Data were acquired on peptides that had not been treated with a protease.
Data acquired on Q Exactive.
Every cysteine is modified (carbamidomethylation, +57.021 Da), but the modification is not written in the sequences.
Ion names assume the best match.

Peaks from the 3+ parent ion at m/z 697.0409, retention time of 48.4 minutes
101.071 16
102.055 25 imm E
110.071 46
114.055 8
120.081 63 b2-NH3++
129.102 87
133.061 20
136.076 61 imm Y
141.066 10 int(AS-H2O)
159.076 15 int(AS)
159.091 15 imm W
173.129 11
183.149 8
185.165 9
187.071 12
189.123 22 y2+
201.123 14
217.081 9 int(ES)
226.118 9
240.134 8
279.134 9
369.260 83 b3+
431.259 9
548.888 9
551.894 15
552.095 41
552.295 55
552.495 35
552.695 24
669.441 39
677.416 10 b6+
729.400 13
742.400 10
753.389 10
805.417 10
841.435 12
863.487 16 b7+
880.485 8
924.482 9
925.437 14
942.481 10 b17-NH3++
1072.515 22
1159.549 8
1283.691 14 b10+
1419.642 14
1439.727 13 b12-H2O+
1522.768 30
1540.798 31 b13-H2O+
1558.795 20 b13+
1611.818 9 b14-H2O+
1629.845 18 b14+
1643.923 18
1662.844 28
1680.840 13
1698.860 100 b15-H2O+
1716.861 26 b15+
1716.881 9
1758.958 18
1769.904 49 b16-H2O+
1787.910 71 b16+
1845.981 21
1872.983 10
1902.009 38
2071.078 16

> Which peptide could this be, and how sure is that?
RVLPPNWKYESSTASALVA - 0.99

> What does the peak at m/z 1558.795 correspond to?
At m/z 1558.795 the ion is b13+, which denotes the first 13 residues (RVLPPNWKYESST), charge 1+.

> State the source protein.
Small ribosomal subunit protein uS15 (Rps13, P62301), residues 133 to 151.

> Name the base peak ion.
Identity of m/z 1698.860: b15-H2O+ - the first 15 residues (RVLPPNWKYESSTAS), charge 1+ after loss of water.

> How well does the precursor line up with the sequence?
The calculated value is m/z 697.0407, and the resulting error is +0.2 ppm.